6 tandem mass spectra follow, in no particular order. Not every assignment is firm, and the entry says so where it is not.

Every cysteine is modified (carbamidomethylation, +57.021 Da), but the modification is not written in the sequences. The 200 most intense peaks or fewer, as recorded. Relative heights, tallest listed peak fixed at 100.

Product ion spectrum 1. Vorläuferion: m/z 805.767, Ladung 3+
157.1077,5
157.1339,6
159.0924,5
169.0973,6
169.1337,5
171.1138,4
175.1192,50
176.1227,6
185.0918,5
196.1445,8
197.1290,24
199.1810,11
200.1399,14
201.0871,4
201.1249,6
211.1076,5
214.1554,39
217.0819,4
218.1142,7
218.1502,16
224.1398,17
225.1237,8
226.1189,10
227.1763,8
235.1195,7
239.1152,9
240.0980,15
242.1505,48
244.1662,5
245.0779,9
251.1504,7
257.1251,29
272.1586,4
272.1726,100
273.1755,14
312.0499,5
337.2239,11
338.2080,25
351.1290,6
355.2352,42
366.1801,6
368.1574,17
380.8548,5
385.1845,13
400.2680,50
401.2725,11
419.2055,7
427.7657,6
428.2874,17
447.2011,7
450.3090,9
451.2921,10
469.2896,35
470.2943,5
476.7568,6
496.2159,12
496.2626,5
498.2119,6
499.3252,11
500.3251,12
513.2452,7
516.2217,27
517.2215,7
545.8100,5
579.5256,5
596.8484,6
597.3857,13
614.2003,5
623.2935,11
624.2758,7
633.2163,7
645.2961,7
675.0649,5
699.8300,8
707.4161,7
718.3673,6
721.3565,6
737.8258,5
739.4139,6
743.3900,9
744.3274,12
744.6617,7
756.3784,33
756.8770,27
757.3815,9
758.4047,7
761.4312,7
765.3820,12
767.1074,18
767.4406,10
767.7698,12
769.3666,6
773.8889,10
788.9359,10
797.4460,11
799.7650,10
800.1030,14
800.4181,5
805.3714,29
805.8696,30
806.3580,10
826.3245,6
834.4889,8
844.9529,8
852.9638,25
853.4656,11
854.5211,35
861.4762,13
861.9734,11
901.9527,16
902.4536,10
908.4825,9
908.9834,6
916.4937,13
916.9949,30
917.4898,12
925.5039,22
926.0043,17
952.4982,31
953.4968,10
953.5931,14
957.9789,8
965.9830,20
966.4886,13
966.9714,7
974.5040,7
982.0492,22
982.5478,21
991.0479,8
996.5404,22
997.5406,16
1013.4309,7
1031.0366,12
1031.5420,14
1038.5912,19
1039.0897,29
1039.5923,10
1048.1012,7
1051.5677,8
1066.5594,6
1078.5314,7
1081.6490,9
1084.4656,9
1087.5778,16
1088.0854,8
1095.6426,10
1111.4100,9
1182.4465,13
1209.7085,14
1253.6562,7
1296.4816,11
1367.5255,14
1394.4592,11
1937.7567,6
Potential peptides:
- QLLLQQQQQQQVSGLKS[+79.9663]PKR - 0.99
Intensity explained: 46%
Fragment matches: y3 = 400.2680, y1 = 175.1192, b2 = 242.1505, b3 = 355.2352, a2 = 214.1554, y4-H3PO4 = 469.2896, y8-H3PO4 = 854.5211, y8 = 952.4982, internal QQ = 257.1251, y18-H3PO4(2+) isotope = 1039.0897, b3-NH3 = 338.2080, y17-H3PO4(2+) = 982.0492, y16-H3PO4(2+) = 925.5039, y17-H3PO4(2+) isotope = 982.5478, y16-NH3(2+) = 965.9830, y18-H3PO4(2+) = 1038.5912, b2-H2O = 224.1398, y16-H3PO4(2+) isotope = 926.0043, y15-NH3(2+) = 901.9527, y18(2+) = 1087.5778, y11-H3PO4 = 1209.7085, prec-H2O(3+) isotope = 800.1030, y17(2+) isotope = 1031.5420, y9-H3PO4 = 953.5931, internal QQQ = 385.1845, y15-H3PO4(2+) = 861.4762, y16-NH3(2+) isotope = 966.4886, y5-H3PO4 = 597.3857, y17(2+) = 1031.0366, b3-H2O = 337.2239, y14-H3PO4(2+) = 797.4460, internal LL-CO = 199.1810, y3 isotope = 401.2725, y15-H3PO4(2+) isotope = 861.9734, y13-NH3(2+) = 773.8889, y8 isotope = 953.4968, prec-H2O(3+) = 799.7650, y15-NH3(2+) isotope = 902.4536, y18-H3PO4(2+) 2nd isotope = 1039.5923, b4-NH3 = 451.2921, y10-H3PO4 = 1081.6490, b4-H2O = 450.3090, internal LL = 227.1763, b7-H2O = 834.4889, y18(2+) isotope = 1088.0854, y9 = 1051.5677, b2-NH3 = 225.1237, internal QQQQ = 513.2452, b6-NH3 = 707.4161, y8-H3PO4(2+) = 427.7657, y1 isotope = 176.1227, y8(2+) = 476.7568, y4-H3PO4 isotope = 470.2943, y1-H2O = 157.1077, internal GL = 171.1138

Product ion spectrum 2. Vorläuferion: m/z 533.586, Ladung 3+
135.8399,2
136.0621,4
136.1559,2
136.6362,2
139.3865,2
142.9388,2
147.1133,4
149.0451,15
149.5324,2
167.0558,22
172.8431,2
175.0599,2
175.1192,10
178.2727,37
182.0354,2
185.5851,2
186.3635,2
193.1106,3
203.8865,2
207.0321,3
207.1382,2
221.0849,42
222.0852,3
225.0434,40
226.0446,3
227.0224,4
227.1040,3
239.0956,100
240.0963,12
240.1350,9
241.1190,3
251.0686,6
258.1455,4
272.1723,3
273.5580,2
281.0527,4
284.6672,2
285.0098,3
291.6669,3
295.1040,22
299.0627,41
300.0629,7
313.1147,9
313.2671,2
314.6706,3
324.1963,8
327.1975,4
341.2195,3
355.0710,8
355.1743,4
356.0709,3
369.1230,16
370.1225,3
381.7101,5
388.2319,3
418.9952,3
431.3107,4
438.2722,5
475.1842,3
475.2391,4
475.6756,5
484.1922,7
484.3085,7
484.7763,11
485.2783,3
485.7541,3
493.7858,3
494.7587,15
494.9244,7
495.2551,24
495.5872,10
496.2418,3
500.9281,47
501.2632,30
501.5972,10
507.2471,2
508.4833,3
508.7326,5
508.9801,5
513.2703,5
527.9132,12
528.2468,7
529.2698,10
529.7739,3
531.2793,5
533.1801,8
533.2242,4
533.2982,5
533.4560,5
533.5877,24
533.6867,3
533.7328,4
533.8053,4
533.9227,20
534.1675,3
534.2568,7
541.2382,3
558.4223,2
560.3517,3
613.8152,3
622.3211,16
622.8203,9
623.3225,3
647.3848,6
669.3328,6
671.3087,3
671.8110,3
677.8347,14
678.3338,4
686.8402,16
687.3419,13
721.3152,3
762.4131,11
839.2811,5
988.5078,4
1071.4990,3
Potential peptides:
- KESVS[+79.9663]PEDSEKKR - 0.95
- KES[+79.9663]VSPEDSEKKR - 0.05
These differ only in where the modification sits.
Intensity explained: 30%
Fragment matches, taking the likeliest candidate: prec-H3PO4(3+) = 500.9281, prec-H3PO4(3+) isotope = 501.2632, prec(3+) = 533.5877, y12-H3PO4(2+) = 686.8402, y11-H3PO4(2+) = 622.3211, y8(2+) = 494.7587, y12-H3PO4(2+) isotope = 687.3419, prec-NH3(3+) = 527.9132, y6 = 762.4131, prec-H3PO4(3+) 2nd isotope = 501.5972, y1 = 175.1192, y9-H3PO4(2+) = 529.2698, b2-H2O = 240.1350, y11-H3PO4(2+) isotope = 622.8203, y5(2+) = 324.1963, prec-NH3(3+) isotope = 528.2468, y5 = 647.3848, b5-H3PO4 = 513.2703, y6(2+) = 381.7101, y8 = 988.5078, b2 = 258.1455, y3 = 431.3107, y11(2+) isotope = 671.8110, y8-H2O(2+) = 485.7541, y4 = 560.3517, y11(2+) = 671.3087, y11-H3PO4(2+) 2nd isotope = 623.3225, b2-NH3 = 241.1190, y9-H3PO4(2+) isotope = 529.7739

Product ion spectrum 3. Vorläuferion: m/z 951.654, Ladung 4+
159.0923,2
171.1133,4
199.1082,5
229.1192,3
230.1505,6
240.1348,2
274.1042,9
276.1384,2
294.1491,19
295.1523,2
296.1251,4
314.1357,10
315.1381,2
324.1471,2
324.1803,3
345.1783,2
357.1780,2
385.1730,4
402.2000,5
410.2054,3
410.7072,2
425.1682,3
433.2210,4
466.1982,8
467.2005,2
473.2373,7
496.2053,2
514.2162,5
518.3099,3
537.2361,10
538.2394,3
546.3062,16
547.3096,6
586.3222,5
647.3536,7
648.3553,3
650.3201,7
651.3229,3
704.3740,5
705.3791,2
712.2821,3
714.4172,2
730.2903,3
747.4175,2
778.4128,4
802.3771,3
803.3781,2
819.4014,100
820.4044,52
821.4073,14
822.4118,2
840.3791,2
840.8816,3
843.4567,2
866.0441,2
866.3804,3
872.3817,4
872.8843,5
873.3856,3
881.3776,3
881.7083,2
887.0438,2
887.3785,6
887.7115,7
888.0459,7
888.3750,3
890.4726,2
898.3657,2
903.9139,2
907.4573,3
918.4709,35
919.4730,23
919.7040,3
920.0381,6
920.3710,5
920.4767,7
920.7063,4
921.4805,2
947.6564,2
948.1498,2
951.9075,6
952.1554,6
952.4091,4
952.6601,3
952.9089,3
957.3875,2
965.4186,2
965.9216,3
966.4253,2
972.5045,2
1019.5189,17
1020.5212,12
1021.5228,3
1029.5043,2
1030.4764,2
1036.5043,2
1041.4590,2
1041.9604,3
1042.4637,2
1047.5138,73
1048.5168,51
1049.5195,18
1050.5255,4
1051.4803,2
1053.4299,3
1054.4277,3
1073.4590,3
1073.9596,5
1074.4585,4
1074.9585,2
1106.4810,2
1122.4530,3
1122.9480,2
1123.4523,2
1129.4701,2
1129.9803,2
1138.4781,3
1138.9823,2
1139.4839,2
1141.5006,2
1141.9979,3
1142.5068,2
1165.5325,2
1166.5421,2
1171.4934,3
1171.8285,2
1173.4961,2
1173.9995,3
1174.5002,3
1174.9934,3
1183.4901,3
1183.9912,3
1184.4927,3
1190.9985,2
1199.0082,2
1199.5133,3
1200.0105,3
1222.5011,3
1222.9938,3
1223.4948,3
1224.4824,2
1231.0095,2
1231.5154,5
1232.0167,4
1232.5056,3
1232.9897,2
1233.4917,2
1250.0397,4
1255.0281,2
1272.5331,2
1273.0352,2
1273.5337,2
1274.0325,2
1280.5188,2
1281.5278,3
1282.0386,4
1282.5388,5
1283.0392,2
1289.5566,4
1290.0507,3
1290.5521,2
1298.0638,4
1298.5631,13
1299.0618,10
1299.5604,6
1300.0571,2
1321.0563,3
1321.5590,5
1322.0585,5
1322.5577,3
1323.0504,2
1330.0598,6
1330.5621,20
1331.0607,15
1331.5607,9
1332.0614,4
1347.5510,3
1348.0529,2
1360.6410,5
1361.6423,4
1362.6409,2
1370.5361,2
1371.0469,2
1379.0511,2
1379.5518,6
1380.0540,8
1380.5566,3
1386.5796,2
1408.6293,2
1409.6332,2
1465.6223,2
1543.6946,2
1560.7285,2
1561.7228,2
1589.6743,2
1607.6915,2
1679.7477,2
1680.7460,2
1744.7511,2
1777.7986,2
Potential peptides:
- REFITGDVEPTDAESEWHS[+79.9663]ENEEEEKLAGDM[+15.9949]K - 0.75
- REFITGDVEPTDAES[+79.9663]EWHSENEEEEKLAGDM[+15.9949]K - 0.20
These differ only in where the modification sits.
Fragment matches, taking the likeliest candidate: b7 = 819.4014, b9 = 1047.5138, b7 isotope = 820.4044, b9 isotope = 1048.5168, b8 = 918.4709, b8 isotope = 919.4730, y2 = 294.1491, b9 2nd isotope = 1049.5195, a9 = 1019.5189, b4 = 546.3062, b7 2nd isotope = 821.4073, a9 isotope = 1020.5212, internal PTD = 314.1357, y5 = 537.2361, internal TGD = 274.1042, y23(2+) 2nd isotope = 1380.0540, y4 = 466.1982, y5-CH4SO = 473.2373, b5 = 647.3536, y6 = 650.3201, b4 isotope = 547.3096, y2-CH4SO = 230.1505, y23(2+) isotope = 1379.5518, y23-H3PO4(2+) = 1330.0598, y23(3+) isotope = 920.0381, y23(3+) 2nd isotope = 920.3710, y18-H3PO4(2+) isotope = 1073.9596, y6-CH4SO = 586.3222, y21-H3PO4(2+) isotope = 1231.5154, b6 = 704.3740, internal PT = 199.1082, y15-H3PO4(2+) isotope = 872.8843, internal PTDAE = 514.2162, y4-CH4SO = 402.2000, y22-H3PO4(2+) 2nd isotope = 1282.5388, b12 = 1360.6410, internal PTDA = 385.1730, y22-H3PO4(2+) isotope = 1282.0386, b12 isotope = 1361.6423, internal PTD-H2O = 296.1251, y21-H3PO4(2+) 2nd isotope = 1232.0167, y15-H3PO4(2+) = 872.3817, y7 = 778.4128, internal PT-CO = 171.1133, b3 = 433.2210, y23(3+) 3rd isotope = 920.7063, b9 3rd isotope = 1050.5255, y18-H3PO4(2+) 2nd isotope = 1074.4585, a9 2nd isotope = 1021.5228, b7(2+) = 410.2054, y16-H3PO4(2+) isotope = 965.9216, b7-NH3 = 802.3771, y6 isotope = 651.3229, y23(2+) 3rd isotope = 1380.5566, a4 = 518.3099, b18-NH3(2+) = 1041.9604, b5 isotope = 648.3553, y5 isotope = 538.2394, y8 = 907.4573, y22-H3PO4(2+) = 1281.5278, y21-H3PO4(2+) 3rd isotope = 1232.5056, y15-H3PO4(2+) 2nd isotope = 873.3856, y23(3+) = 919.7040, y18-H3PO4(2+) = 1073.4590, b5(2+) = 324.1803, internal VE = 229.1192, y18(2+) = 1122.4530, y2 isotope = 295.1523, y30(3+) = 1173.4961, b7 3rd isotope = 822.4118, y7-CH4SO = 714.4172, b18-NH3(2+) isotope = 1042.4637, y4 isotope = 467.2005, b6 isotope = 705.3791, y23-NH3(2+) isotope = 1371.0469, y18(2+) isotope = 1122.9480, y18-H3PO4(2+) 3rd isotope = 1074.9585, y23(2+) = 1379.0511, a8 = 890.4726, y16-H3PO4(2+) = 965.4186, b18-H2O(2+) = 1041.4590, y9-CH4SO = 972.5045, y2-H2O = 276.1384, b7-NH3 isotope = 803.3781, b14-NH3 = 1543.6946, imm W = 159.0923, y18(2+) 2nd isotope = 1123.4523, y8-CH4SO = 843.4567, y9 = 1036.5043, y21-H3PO4(2+) = 1231.0095, y3-CH4SO = 345.1783, b7(2+) isotope = 410.7072, b9-H2O = 1029.5043, internal WH = 324.1471, y22-H3PO4(2+) 3rd isotope = 1283.0392, b14 isotope = 1561.7228, y23-NH3(2+) = 1370.5361, b12 2nd isotope = 1362.6409, y12 isotope = 1409.6332, y16-H3PO4(2+) 2nd isotope = 966.4253, b14 = 1560.7285, internal PTD isotope = 315.1381, y12 = 1408.6293, internal LAGD = 357.1780

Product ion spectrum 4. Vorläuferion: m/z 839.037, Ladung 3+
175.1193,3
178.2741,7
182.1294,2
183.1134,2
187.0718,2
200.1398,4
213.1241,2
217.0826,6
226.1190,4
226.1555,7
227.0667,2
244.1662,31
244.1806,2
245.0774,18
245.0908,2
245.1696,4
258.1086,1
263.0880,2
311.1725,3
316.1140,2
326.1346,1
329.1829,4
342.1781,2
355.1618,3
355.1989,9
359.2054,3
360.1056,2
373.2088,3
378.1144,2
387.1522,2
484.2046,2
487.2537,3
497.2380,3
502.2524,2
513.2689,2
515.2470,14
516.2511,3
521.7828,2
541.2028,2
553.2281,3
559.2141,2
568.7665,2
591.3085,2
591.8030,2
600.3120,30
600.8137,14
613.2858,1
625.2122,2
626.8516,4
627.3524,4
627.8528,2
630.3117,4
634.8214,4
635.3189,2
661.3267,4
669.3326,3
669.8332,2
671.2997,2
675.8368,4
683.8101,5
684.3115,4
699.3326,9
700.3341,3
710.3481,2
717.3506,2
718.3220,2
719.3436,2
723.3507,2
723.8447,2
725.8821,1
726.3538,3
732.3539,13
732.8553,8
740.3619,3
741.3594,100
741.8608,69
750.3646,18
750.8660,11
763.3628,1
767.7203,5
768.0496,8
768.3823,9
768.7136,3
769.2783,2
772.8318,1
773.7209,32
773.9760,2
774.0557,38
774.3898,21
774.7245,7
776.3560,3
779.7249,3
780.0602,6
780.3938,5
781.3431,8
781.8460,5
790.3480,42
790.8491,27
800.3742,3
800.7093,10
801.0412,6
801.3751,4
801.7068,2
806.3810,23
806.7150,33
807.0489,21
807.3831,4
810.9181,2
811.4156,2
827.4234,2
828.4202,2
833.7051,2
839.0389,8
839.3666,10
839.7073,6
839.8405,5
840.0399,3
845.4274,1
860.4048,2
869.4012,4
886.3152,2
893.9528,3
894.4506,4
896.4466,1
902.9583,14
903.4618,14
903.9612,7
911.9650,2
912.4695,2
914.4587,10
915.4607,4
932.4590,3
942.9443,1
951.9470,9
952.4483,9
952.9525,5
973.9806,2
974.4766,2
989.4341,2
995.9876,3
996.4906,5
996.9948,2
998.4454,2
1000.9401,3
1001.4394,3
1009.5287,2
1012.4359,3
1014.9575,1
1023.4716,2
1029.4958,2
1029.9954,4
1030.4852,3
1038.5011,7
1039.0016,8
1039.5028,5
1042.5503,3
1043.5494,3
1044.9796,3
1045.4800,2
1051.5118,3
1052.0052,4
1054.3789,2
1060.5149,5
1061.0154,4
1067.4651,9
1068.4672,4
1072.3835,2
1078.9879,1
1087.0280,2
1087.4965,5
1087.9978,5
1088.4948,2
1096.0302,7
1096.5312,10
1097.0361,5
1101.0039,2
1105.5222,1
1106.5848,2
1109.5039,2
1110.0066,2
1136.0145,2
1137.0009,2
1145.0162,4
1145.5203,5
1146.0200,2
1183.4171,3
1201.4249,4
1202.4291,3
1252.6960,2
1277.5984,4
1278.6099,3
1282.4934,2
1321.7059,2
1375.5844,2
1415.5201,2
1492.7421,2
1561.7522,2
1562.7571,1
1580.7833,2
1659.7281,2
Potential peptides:
- KAEGEPQEES[+79.9663]PLKSKS[+79.9663]QEEPK - 0.65
- KAEGEPQEES[+79.9663]PLKS[+79.9663]KSQEEPK - 0.35
These differ only in where the modification sits.
Fragment matches, taking the likeliest candidate: prec-H3PO4(3+) isotope = 806.7150, y2 = 244.1662, prec-H3PO4(3+) = 806.3810, prec-H3PO4(3+) 2nd isotope = 807.0489, b5 = 515.2470, prec(3+) isotope = 839.3666, y8-H3PO4 = 914.4587, y6-H3PO4 = 699.3326, y16-H3PO4(2+) isotope = 952.4483, b10-H3PO4 = 1067.4651, y3-H2O = 355.1989, y16-H3PO4(2+) = 951.9470, prec(3+) = 839.0389, y2-H2O = 226.1555, prec(3+) 2nd isotope = 839.7073, y20-H3PO4(2+) isotope = 1145.5203, b19-H3PO4(2+) = 1087.4965, y16-H3PO4(2+) 2nd isotope = 952.9525, b19-H3PO4(2+) isotope = 1087.9978, y11-H3PO4(2+) isotope = 627.3524, b12-H3PO4 = 1277.5984, b2 = 200.1398, y8-H3PO4 isotope = 915.4607, b8 = 869.4012, b10-H3PO4 isotope = 1068.4672, y5 = 630.3117, y11-H3PO4(2+) = 626.8516, y20-H3PO4(2+) = 1145.0162, y11(2+) = 675.8368, prec-H3PO4(3+) 3rd isotope = 807.3831, b3 = 329.1829, y18-H3PO4(2+) = 1044.9796, y9-H3PO4 = 1042.5503, y6-H3PO4 isotope = 700.3341, b5-H2O = 497.2380, b12-H3PO4 isotope = 1278.6099, b3-H2O = 311.1725, y9-H3PO4 isotope = 1043.5494, a5 = 487.2537, internal EPQ = 355.1618, y3 = 373.2088, y8 = 1012.4359, y16(2+) isotope = 1001.4394, b5 isotope = 516.2511, y16(2+) = 1000.9401, prec(3+) 3rd isotope = 840.0399, b7 = 740.3619, internal QEE = 387.1522, b15-H3PO4(2+) isotope = 811.4156, internal EGE = 316.1140, internal EPQE = 484.2046, b15-H3PO4(2+) = 810.9181, b9 = 998.4454, y12-H3PO4(2+) = 710.3481, y19-H3PO4(2+) = 1109.5039, y20-H3PO4(2+) 2nd isotope = 1146.0200, y11-H3PO4 = 1252.6960, y19-H3PO4(2+) isotope = 1110.0066, y7-H3PO4 = 827.4234, b20-H3PO4(2+) = 1136.0145, y18-H3PO4(2+) isotope = 1045.4800, b2-NH3 = 183.1134, b19-H3PO4(2+) 2nd isotope = 1088.4948, b2-H2O = 182.1294, y11-H3PO4(2+) 2nd isotope = 627.8528, y4 = 502.2524, b14-H3PO4 = 1492.7421, b12 = 1375.5844, y9-H3PO4(2+) = 521.7828, y7-H3PO4 isotope = 828.4202, internal AEG = 258.1086, y5-NH3 = 613.2858

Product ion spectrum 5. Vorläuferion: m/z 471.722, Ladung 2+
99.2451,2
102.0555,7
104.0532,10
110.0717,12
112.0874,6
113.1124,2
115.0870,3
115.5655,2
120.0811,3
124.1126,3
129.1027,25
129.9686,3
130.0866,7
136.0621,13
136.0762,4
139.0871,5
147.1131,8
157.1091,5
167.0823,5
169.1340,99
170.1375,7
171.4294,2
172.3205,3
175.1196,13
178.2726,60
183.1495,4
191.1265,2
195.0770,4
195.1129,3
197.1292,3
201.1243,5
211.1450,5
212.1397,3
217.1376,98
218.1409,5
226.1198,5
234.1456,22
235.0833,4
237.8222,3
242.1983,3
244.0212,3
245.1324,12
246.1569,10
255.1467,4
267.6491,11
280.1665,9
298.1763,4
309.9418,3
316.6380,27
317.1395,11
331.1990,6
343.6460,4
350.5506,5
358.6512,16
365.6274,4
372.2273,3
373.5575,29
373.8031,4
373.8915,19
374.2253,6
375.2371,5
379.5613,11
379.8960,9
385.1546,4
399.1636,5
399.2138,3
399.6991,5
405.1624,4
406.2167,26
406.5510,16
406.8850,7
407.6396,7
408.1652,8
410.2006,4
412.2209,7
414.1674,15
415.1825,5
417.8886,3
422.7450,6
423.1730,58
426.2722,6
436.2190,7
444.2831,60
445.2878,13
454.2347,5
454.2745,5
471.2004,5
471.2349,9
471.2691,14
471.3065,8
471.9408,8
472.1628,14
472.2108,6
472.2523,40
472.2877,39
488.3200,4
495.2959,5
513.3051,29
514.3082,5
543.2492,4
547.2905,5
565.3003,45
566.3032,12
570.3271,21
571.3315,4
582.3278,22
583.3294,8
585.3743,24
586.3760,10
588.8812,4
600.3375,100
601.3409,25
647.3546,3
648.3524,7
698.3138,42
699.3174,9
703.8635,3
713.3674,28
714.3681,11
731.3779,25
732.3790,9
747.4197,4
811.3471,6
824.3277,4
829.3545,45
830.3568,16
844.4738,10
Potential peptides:
- IMSS[+79.9663]PLSK - 0.98
Intensity explained: 36%
Fragment matches: y6-H3PO4 = 600.3375, a2 = 217.1376, y4 = 444.2831, y7 = 829.3545, y6 = 698.3138, y5-H3PO4 = 513.3051, y1-H2O = 129.1027, y7-H3PO4 = 731.3779, y6-H3PO4 isotope = 601.3409, y2 = 234.1456, y7 isotope = 830.3568, y4 isotope = 445.2878, b2 = 245.1324, imm M = 104.0532, y6 isotope = 699.3174, y7-H3PO4 isotope = 732.3790, internal PLS-H2O = 280.1665, y1 = 147.1131, y1-NH3 = 130.0866, y4-H2O = 426.2722, y7-H2O = 811.3471, y7(2+) = 415.1825, y5-H3PO4 isotope = 514.3082, a2 isotope = 218.1409, internal PLS = 298.1763

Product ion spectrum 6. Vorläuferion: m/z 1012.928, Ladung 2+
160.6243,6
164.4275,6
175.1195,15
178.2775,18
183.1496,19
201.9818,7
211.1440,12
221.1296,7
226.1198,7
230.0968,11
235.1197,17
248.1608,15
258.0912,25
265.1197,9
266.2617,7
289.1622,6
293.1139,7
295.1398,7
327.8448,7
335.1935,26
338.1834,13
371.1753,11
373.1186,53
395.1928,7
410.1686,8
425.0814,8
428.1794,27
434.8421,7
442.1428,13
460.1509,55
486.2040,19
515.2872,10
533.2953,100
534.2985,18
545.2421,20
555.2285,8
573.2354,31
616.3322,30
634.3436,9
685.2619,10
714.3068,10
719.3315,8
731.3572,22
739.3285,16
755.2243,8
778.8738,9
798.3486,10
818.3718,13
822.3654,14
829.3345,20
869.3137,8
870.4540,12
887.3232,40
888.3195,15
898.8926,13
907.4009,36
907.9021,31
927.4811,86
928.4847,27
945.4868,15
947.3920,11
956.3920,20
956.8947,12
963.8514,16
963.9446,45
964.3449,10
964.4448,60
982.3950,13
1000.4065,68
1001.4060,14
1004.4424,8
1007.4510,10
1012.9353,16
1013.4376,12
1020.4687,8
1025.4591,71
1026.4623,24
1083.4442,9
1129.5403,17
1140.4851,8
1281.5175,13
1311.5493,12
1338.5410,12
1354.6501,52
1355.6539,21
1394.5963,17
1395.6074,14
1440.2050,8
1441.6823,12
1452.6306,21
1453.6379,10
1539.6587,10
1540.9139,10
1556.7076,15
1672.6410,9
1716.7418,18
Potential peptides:
- IPCDSPQSDPVDT[+79.9663]PTSTK - 0.98
Intensity explained: 75%
Fragment matches: y5 = 533.2953, y9-H3PO4 = 927.4811, y9 = 1025.4591, b9 = 1000.4065, prec-H3PO4(2+) isotope = 964.4448, internal PCDS = 460.1509, internal PCD = 373.1186, y13-H3PO4 = 1354.6501, prec-H3PO4(2+) = 963.9446, y17-H3PO4(2+) = 907.4009, y17-H3PO4(2+) isotope = 907.9021, b5 = 573.2354, y6-H3PO4 = 616.3322, y9-H3PO4 isotope = 928.4847, internal DSPQ = 428.1794, y3 = 335.1935, internal PC = 258.0912, y9 isotope = 1026.4623, y7-H3PO4 = 731.3572, y13-H3PO4 isotope = 1355.6539, y13 = 1452.6306, y7 = 829.3345, y17(2+) = 956.3920, a5 = 545.2421, a2 = 183.1496, b4 = 486.2040, y16-H3PO4 = 1716.7418, y5 isotope = 534.2985, y11-H3PO4 = 1129.5403, b13-H3PO4 = 1394.5963, prec(2+) = 1012.9353, y2 = 248.1608, y15-H3PO4 = 1556.7076, b13-H3PO4 isotope = 1395.6074, b9 isotope = 1001.4060, b9-H2O = 982.3950, b12 = 1311.5493, y17(2+) isotope = 956.8947, y14-H3PO4 = 1441.6823, prec(2+) isotope = 1013.4376, b2 = 211.1440, y12-NH3 = 1338.5410, y17-H2O(2+) = 947.3920, b3 = 371.1753, internal PC-CO = 230.0968, y14 = 1539.6587, y5-H2O = 515.2872, b7 = 798.3486, y13 isotope = 1453.6379, internal PCDSPQ = 685.2619, y6 = 714.3068, y9-H2O = 1007.4510, b5-H2O = 555.2285, y10 = 1140.4851, internal PQ = 226.1198

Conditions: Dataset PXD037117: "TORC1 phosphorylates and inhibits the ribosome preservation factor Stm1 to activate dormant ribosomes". The study covers Saccharomyces cerevisiae and Homo sapiens. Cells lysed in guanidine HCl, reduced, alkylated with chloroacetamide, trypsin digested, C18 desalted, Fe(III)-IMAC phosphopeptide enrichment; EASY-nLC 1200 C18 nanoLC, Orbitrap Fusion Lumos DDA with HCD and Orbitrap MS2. Note that the instrument was Orbitrap Fusion Lumos.